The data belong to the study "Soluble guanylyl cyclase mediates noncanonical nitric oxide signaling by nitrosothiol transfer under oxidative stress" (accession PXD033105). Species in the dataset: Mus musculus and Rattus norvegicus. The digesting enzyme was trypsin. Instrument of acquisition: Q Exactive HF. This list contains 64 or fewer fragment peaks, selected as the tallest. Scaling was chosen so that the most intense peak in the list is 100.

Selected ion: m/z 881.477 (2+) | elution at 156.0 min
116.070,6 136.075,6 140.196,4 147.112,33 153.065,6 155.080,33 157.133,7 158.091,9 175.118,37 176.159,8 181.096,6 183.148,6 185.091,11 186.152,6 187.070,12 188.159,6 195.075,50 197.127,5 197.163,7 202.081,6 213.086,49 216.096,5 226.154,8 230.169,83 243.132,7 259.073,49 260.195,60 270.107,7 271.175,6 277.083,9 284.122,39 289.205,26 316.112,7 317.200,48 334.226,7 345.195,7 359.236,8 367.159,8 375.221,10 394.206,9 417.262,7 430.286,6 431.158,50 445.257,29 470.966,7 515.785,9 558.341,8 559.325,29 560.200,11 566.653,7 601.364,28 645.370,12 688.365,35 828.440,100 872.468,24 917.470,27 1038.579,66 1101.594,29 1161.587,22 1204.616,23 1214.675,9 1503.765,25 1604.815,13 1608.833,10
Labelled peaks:
* 158.091 = y1-NH3
* 175.118 = y1
* 230.169 = tag ion
* 271.175 = y2-NH3
* 289.205 = a1
* 317.200 = b1
* 359.236 = y3
* 417.262 = a2
* 445.257 = b2
* 515.785 = y9++
* 558.341 = b3
* 601.364 = y5
* 645.370 = b4
* 872.468 = p-H2O++
* 917.470 = y8
* 1161.587 = b9
* 1204.616 = y11
Interpretation: (+229.16)-SQISSINSDIEALR
Confidence: 99%
Mods: a TMT 6/10/11-plex tag on the N-terminus
Molecular formula: C71[13C]4H129N20[15N]O27
Matched intensity: 31%
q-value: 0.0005
Residues the ladder does not order: N7-D9, I10-E11, A12-L13